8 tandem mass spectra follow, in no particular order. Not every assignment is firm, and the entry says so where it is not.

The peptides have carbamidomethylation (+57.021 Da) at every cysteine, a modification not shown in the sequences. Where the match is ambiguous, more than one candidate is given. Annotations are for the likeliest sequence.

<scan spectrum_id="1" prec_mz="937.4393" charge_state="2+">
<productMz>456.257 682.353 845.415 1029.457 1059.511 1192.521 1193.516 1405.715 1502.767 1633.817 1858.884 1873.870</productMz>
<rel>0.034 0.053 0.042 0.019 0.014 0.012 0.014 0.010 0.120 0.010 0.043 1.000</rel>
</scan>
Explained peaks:
- 456.26: y4
- 682.35: y6
- 845.42: y7
- 1059.51: y9
- 1029.46: b8
- 1192.52: b9
- 1873.87: parent
- 1193.52: b9 isotope
Possible sequences: {"PDSWDK[hydroxyisobutyryl]DVYPEPPSR": "35%", "something unlisted": "65%"}

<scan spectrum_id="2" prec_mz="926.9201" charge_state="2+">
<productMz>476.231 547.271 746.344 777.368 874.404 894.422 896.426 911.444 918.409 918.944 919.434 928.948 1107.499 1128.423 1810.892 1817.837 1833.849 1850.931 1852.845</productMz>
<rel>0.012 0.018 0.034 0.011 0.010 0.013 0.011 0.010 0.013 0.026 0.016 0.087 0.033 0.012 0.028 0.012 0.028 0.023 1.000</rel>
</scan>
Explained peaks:
- 476.23: y4
- 547.27: y5
- 777.37: y7
- 1107.50: y10
- 746.34: b6
- 918.41: parent-NH3^2+
Possible sequences: {"K[hydroxyisobutyryl]MEDGVGCLETAEEAK": "40%", "something unlisted": "60%"}

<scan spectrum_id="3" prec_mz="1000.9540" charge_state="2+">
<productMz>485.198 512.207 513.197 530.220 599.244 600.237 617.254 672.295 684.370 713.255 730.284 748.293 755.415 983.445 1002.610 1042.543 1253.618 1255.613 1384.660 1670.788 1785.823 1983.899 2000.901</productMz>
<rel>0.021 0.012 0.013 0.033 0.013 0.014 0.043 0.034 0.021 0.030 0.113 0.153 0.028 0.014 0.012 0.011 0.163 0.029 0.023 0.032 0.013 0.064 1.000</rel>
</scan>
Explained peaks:
- 684.37: y5
- 755.42: y6
- 1253.62: y11
- 1384.66: y12
- 1670.79: y15
- 1785.82: y16
- 530.22: b5
- 617.25: b6
- 748.29: b7
- 512.21: b5-H2O
- 513.20: b5-NH3
- 599.24: b6-H2O
- 600.24: b6-NH3
- 730.28: b7-H2O
- 2000.90: parent
Possible sequences: {"NTDQASMPDNTAAQK[hydroxyisobutyryl]VSH": "40%", "something unlisted": "60%"}

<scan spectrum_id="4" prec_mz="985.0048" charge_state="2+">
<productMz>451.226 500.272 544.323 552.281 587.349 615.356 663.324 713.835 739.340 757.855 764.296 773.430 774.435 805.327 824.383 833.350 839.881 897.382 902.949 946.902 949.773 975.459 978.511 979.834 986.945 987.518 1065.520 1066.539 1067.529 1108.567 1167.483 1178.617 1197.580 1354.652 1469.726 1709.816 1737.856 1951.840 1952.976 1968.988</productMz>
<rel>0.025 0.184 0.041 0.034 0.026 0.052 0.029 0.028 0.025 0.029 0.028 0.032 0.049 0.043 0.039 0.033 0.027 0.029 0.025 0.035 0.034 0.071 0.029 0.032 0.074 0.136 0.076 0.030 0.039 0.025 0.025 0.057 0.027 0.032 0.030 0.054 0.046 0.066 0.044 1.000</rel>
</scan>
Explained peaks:
- 544.32: y4
- 615.36: y5
- 773.43: y7
- 1065.52: y9
- 1178.62: y10
- 1469.73: y12
- 500.27: b4
- 663.32: b5
- 1067.53: b8
- 1354.65: b11
- 1968.99: parent
Possible sequences: {"DAK[Lactyl]IYQIYEGTAQIQR": "75%", "something unlisted": "25%"}

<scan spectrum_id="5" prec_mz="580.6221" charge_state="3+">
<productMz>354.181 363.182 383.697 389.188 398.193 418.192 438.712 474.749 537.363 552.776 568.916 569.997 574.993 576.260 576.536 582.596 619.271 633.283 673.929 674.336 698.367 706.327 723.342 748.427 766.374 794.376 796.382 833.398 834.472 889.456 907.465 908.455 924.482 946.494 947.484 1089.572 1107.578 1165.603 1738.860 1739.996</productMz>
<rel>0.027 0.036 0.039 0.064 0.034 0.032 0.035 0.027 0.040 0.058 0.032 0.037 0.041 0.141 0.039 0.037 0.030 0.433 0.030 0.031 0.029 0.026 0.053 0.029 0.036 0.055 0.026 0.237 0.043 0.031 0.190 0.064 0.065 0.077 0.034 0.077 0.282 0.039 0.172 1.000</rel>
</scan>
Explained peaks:
- 576.26: y6
- 633.28: y7
- 833.40: y8
- 946.49: y9
- 552.78: y11^2+
- 723.34: b7
- 794.38: b8
- 907.47: b9
- 1107.58: b10
- 889.46: b9-H2O
- 1089.57: b10-H2O
Possible sequences: {"QHGDVVSAIK[Lactyl]GGGDEAK": "40%", "something unlisted": "60%"}

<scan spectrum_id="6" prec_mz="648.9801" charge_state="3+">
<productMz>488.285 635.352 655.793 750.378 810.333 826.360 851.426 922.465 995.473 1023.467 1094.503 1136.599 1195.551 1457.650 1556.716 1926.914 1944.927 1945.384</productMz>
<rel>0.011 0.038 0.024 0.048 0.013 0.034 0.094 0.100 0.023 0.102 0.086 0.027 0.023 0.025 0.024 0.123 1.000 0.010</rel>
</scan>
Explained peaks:
- 488.29: y4
- 635.35: y5
- 750.38: y6
- 851.43: y7
- 922.47: y8
- 1136.60: y9
- 1023.47: b8
- 1094.50: b9
- 1195.55: b10
- 655.79: b11^2+
- 1457.65: b12
- 1556.72: b13
- 995.47: a8
- 1944.93: parent
Possible sequences: {"HAHGDQYK[hydroxyisobutyryl]ATDFVVDR": "40%", "something unlisted": "60%"}

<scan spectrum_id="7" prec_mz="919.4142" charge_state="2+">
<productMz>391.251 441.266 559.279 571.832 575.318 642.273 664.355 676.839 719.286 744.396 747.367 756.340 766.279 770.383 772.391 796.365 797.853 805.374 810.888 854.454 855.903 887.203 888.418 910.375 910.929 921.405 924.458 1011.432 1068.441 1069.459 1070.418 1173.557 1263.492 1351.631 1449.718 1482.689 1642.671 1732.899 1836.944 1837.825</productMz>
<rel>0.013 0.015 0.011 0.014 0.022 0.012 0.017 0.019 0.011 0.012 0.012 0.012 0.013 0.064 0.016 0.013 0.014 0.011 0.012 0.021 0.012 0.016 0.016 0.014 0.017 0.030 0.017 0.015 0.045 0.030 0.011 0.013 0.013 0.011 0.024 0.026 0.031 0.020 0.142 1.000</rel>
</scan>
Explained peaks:
- 575.32: y4
- 1011.43: y7
- 1068.44: y8
- 1351.63: y11
- 797.85: y13^2+
- 770.38: b7
- 1263.49: b11
- 1837.83: parent
Possible sequences: {"GWDQGLLGM[Oxidation]CEGEK[hydroxyisobutyryl]R": "35%", "something unlisted": "65%"}

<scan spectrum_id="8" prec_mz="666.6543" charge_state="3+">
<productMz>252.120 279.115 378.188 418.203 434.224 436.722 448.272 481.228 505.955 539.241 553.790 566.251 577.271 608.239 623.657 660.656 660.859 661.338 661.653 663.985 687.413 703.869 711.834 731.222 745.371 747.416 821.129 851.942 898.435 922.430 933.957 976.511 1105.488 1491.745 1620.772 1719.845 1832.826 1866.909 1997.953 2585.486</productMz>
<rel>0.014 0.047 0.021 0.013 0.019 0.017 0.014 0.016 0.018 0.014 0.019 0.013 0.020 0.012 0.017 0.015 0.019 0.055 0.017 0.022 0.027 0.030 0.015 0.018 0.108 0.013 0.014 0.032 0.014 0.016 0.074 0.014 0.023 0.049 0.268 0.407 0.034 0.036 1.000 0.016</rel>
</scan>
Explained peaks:
- 745.37: y12^2+
- 1620.77: y13
- 1719.85: y14
- 1866.91: y15
- 933.96: y15^2+
- 279.12: b2
- 378.19: b3
- 566.25: b5
- 711.83: b11^2+
- 660.66: parent-H2O^3+
- 1997.95: parent
Possible sequences: {"MFVMGVNHEK[hydroxyisobutyryl]YDNSLK": "40%", "something unlisted": "60%"}

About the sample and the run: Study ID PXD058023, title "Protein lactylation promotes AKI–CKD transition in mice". The sample under study is from Mus musculus. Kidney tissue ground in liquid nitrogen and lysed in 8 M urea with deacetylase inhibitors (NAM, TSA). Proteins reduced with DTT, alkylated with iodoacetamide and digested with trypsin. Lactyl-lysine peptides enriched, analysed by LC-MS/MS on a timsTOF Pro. Protease: trypsin. MS/MS acquired on timsTOF Pro. Processing: isotope clusters collapsed and converted to charge 1; other peaks left as measured.